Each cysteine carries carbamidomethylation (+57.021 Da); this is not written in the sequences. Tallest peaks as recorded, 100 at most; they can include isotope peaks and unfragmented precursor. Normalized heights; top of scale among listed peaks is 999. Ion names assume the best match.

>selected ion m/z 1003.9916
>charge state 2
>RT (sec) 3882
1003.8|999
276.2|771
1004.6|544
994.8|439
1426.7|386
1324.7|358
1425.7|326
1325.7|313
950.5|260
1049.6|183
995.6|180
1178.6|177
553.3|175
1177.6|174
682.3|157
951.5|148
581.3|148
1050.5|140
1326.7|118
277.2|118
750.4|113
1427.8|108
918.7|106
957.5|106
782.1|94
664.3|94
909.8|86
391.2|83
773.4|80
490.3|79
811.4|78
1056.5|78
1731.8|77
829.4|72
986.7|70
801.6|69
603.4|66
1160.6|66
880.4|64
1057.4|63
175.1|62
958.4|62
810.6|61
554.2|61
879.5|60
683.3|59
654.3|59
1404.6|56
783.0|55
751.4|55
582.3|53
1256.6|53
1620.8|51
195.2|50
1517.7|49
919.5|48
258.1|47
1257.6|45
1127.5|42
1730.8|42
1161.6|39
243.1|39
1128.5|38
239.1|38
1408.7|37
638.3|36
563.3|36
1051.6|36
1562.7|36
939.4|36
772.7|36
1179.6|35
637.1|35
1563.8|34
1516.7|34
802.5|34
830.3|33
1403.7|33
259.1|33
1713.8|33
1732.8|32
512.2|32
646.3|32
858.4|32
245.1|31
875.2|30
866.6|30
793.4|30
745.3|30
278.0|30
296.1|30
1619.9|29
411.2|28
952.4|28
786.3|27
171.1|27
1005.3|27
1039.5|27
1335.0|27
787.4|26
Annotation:
- y2, 276.2
- precursor-H2O²⁺, 994.8
- y12, 1426.7
- y11, 1325.7
- y8, 950.5
- y9, 1049.6
- y10, 1178.6
- a6, 553.3
- b7, 682.3
- y8 iso1, 951.5
- b6, 581.3
- y9 iso1, 1050.5
- y11 iso1, 1326.7
- y6, 750.4
- y12 iso1, 1427.8
- b7-H2O, 664.3
- y3, 391.2
- y13-H2O²⁺, 773.4
- y4, 490.3
- b16, 1731.8
- b8, 829.4
- y5, 603.4
- y10-H2O, 1160.6
- y1, 175.1
- b9, 958.4
- y7, 879.5
- b7 iso1, 683.3
- a7, 654.3
- b13, 1404.6
- y6 iso1, 751.4
- b6 iso1, 582.3
- y14, 1620.8
- b14, 1517.7
- b12, 1257.6
- b11, 1128.5
- y12-H2O, 1408.7
- b6-H2O, 563.3
- y10 iso1, 1179.6
- b8 iso1, 830.3
- b16-H2O, 1713.8
- b2, 171.1
- b10-H2O, 1039.5
Candidate sequences:
  GLSEGHTFQ[Deamidated]VAEFIVDTR (55%)
  something unlisted (45%)

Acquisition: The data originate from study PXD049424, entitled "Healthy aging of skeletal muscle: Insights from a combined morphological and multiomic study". Sample origin: Homo sapiens. The sample was digested using trypsin. Instrument: Orbitrap Fusion Lumos; fragmentation: HCD. Fragment tolerance: 0.5 m/z.